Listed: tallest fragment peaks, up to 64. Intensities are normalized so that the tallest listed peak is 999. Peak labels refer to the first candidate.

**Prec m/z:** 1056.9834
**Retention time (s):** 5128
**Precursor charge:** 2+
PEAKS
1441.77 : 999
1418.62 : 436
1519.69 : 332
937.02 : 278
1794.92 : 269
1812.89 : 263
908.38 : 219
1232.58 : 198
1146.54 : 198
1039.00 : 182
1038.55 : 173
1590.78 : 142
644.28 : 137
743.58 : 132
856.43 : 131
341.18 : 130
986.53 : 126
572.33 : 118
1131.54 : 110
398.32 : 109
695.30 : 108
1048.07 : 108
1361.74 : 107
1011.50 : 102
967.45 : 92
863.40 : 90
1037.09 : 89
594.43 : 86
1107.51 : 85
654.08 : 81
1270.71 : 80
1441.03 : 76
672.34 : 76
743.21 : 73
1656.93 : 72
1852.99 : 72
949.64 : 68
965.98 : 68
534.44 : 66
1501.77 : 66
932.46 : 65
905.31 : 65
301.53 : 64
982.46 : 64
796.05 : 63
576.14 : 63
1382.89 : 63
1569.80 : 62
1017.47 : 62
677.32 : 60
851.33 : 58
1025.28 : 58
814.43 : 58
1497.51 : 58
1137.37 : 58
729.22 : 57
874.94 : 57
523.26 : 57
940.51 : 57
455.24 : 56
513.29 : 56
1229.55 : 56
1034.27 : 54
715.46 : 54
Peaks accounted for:
398.32	y4
513.29	y5
644.28	y6
743.58	y7
856.43	y8
1131.54	y10
1232.58	y11
1361.74	y12
1418.62	y13
1519.69	y14
1590.78	y15
796.05	y15^2
908.38	y17^2
937.02	y18^2
986.53	y19^2
523.26	b5
594.43	b6
695.30	b7
982.46	b10
1852.99	b17
672.34	y12-H2O^2
1501.77	y14-H2O
677.32	b7-H2O
863.40	b9-H2O
1229.55	a12
1441.77	a14
1048.07	p-H2O^2
Possible identities:
1. [+27.9949]-IVGPQATGETC[+57.0215]DIVMDHGGK, 0.80
Precursor neutral mass: 2111.952 Da

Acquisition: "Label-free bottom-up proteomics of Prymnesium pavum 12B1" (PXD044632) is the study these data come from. The sample under study is from Prymnesium parvum. Conditions of this sample: strain: 12B1; material: lyophilized cell pellet; extract: tryptic peptides (urea/SDS lysate). Enzyme used for proteolysis: trypsin. Instrument: Orbitrap Fusion (fragmentation by CID). The fragment scans are low resolution (about ±0.5 m/z).